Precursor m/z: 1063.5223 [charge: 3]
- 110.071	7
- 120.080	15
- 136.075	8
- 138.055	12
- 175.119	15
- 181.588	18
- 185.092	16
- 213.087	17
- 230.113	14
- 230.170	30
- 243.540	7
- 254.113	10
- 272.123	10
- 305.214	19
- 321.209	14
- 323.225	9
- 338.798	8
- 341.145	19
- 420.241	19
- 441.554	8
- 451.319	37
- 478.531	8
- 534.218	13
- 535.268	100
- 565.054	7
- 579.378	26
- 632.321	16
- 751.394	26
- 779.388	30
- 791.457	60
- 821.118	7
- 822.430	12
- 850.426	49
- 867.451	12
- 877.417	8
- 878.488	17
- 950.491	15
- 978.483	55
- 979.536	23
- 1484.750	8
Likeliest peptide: (tmtpro)-DDPFAQPDQSAPSSFDSLTSPDQK(tmtpro) (confidence 0.90)
Modifications: a TMTpro tag on the N-terminus and a TMTpro tag on K24 | Chemical formula: C126[13C]14H212N30[15N]4O50 | Calculated monoisotopic mass: 3187.5443 Da | Cleavages seen: 11 of 23 | Residues whose order the peaks leave open: P7-L18, P21-D22
Peak labels: 120.080 -> imm(F), 185.092 -> int. PS, 213.087 -> int. DP, 254.113 -> int. PSS-H2O, 272.123 -> int. PSS, 305.214 -> intact tag, 341.145 -> int. QPD, 420.241 -> b1, 451.319 -> y1, 534.218 -> int. PSSFD, 535.268 -> b2, 579.378 -> y2, 632.321 -> b3, 751.394 -> a4, 779.388 -> b4, 791.457 -> y4, 822.430 -> a5, 850.426 -> b5, 878.488 -> y5, 950.491 -> a6, 978.483 -> b6, 979.536 -> y6

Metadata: Sample organism: Mus musculus. Sample details: material: chondrocytes; extract: total protein (unenriched); fraction: 04. The protein sample was treated with trypsin for digestion. The mass spectrometer used for acquisition was Orbitrap Fusion Lumos.